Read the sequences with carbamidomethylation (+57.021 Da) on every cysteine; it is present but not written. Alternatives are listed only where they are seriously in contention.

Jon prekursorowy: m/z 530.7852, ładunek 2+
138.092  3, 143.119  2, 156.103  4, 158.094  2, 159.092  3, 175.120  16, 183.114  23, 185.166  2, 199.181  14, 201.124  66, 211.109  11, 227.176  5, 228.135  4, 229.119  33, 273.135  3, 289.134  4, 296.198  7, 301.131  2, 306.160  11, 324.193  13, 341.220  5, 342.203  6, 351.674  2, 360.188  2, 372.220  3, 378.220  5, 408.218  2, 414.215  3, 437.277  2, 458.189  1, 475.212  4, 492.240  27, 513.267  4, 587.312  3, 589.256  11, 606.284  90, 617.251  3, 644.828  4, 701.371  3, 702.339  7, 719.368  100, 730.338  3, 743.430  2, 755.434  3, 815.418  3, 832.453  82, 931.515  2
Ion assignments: y1 +R (175.12), y2 +M (306.16), y3 +W (492.24), y4 +N (606.28), y5 +L (719.37), y5++ (360.19), y6 +I (832.45), y7 +V (931.52), b2 +EV (229.12), b3 +I (342.20), y1-NH3 (158.09), y2-NH3 (289.13), y3-NH3 (475.21), y4-NH3 (589.26), y5-NH3 (702.34), y5-NH3++ (351.67), y6-NH3++ (408.22), b2-H2O (211.11), b3-H2O (324.19), b4-H2O (437.28), a2 (201.12), internal-IL-CO (199.18), internal-IL (227.18), internal-LN (228.14), internal-NW-CO (273.14), internal-NW (301.13), internal-ILN (341.22), internal-LNW (414.22), imm W (159.09)
Rank 1: EVILNWMR
P(correct): 99%
Could also be: none close
Mods: none
Molecular formula: C48H77N13O12S
Theoretical neutral mass: 1059.5535 Da
From protein: Mitogen-activated protein kinase 12 (MAPK12, P53778)
Position in protein: 195-202
Species: Homo sapiens

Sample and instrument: Material from Homo sapiens was analysed. The fragmentation method was HCD.